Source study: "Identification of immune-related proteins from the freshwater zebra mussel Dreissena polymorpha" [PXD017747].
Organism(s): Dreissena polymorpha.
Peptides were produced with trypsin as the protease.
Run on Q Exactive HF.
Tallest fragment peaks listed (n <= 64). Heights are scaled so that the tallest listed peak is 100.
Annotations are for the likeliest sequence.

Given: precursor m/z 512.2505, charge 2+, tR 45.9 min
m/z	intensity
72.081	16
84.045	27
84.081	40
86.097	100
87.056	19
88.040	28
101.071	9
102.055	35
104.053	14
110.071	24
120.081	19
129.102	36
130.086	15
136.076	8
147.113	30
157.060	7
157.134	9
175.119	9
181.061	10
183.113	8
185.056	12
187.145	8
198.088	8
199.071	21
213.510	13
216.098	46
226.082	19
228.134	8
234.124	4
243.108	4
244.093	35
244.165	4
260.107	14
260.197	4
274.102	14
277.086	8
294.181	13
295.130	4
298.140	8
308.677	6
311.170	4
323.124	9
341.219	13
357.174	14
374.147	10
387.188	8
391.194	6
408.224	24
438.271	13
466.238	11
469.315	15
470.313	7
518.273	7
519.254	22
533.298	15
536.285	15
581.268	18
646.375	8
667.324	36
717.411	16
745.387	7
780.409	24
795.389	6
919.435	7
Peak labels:
147.113 y1 +K
294.181 y2 +F
408.224 y3 +N
536.285 y4 +Q
667.324 y5 +M
780.409 y6 +L
244.093 b2 +NE
357.174 b3 +L
129.102 y1-H2O
130.086 y1-NH3
391.194 y3-NH3
518.273 y4-H2O
519.254 y4-NH3
226.082 b2-H2O
87.056 a1
216.098 a2
243.108 internal QN
260.107 internal MQ
374.147 internal MQN
84.045 imm. E-H2O
84.081 imm. K-NH3
86.097 imm. L/I
101.071 imm. Q
102.055 imm. E
104.053 imm. M
120.081 imm. F
Likeliest peptide: NELMQNFK
Match confidence: confident
Alternatives: nothing close
Modifications: none
Monoisotopic mass: 1022.4855 Da
Mass error: +0.9 ppm
Explained intensity: 61%
Cleavages seen: 6 of 7
Protein match: C-type lectin domain-containing protein (DPMN_160542, A0A9D4ENN9)
Species: Dreissena polymorpha